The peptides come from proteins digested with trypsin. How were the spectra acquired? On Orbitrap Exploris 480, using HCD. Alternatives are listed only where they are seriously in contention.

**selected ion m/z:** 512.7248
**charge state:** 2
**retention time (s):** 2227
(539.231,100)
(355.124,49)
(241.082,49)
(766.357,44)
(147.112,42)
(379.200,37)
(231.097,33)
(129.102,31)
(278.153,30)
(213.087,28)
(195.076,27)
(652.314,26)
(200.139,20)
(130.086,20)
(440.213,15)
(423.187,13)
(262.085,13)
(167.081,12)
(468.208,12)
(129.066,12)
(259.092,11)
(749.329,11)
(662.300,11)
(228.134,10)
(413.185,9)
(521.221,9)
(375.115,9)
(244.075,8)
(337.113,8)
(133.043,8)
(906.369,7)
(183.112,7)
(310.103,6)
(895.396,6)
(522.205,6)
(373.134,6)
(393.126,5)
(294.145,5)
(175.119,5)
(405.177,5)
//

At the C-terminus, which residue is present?
Lysine (K).

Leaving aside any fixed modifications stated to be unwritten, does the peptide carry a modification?
Yes, as follows: carbamidomethylation on C5.

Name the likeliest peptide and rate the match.
EENIC(cam)TMK
Conf.: confident, 99%

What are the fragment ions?
147.112 → y1+
278.153 → y2+
379.200 → y3+
539.231 → y4+
652.314 → y5+
766.357 → y6+
895.396 → y7+
259.092 → b2+
373.134 → b3+
129.102 → y1-H2O+
130.086 → y1-NH3+
521.221 → y4-H2O+
522.205 → y4-NH3+
749.329 → y6-NH3+
241.082 → b2-H2O+
355.124 → b3-H2O+
468.208 → b4-H2O+
231.097 → a2+
200.139 → internal-NI-CO
228.134 → internal-NI
244.075 → internal-C(cam)T-H2O
262.085 → internal-C(cam)T
375.115 → internal-C(cam)TM-H2O
393.126 → internal-C(cam)TM
133.043 → Imm-C(cam)

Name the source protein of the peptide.
Glycinin G5 (GY5, P04347, Glycine max), residues 347 to 354 (not unique: other genes encoding it, 2).

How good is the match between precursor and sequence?
The mass error is -1.4 ppm, as the calculated m/z is 512.7255.

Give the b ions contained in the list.
b2 and b3.